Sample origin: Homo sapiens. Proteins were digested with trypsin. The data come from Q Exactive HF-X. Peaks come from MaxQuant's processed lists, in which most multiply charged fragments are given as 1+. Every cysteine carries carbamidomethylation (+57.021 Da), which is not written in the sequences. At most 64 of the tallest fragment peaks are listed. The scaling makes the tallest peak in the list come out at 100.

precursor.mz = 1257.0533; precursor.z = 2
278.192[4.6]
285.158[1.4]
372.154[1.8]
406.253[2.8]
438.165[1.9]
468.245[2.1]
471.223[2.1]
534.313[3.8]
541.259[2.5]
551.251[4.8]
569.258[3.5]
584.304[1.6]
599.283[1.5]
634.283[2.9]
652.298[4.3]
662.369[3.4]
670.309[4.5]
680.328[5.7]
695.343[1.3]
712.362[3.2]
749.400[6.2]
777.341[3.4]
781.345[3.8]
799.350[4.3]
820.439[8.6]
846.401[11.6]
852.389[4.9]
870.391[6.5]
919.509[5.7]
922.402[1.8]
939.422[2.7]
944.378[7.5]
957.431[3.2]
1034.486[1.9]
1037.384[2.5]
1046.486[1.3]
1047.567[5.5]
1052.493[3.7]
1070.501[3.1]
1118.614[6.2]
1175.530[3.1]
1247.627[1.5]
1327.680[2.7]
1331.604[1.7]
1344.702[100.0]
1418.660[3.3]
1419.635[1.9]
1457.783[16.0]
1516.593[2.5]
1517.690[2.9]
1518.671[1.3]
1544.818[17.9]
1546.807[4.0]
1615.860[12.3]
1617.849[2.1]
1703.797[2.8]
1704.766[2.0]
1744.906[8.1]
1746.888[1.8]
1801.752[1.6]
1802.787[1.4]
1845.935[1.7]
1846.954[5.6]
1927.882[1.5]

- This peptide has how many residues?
  Number of residues: 24.

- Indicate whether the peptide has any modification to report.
  Yes. Present: phosphorylation on S18 and a SILAC label on K24.

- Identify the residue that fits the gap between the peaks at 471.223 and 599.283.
  Spacing 128.060 -> glutamine (Q), residue mass 128.059.

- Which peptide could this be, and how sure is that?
  GEQGVQLGEVSGVEAEPS[Phospho]PDGMEK[Label:2H(4)]
Reliability: very strong, 99%
Lower-ranked matches: none

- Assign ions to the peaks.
  372.154 (b4); 468.245 (y4); 471.223 (b5); 599.283 (b6); 680.328 (y6); 695.343 (b7-17); 712.362 (b7); 799.350 (y15-18^2+); 846.401 (y8-98); 852.389 (y17-98^2+); 944.378 (y8); 1046.486 (y10-98); 1175.530 (y11-98); 1331.604 (y13-98); 1418.660 (y14-98); 1703.797 (y17-98); 1801.752 (y17)

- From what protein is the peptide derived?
  Centrosome-associated protein CEP250 (CEP250, Q9BV73), residues 2242 to 2265.

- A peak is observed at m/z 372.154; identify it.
  m/z 372.154 represents b4, namely the first 4 residues (GEQG), charge 1+.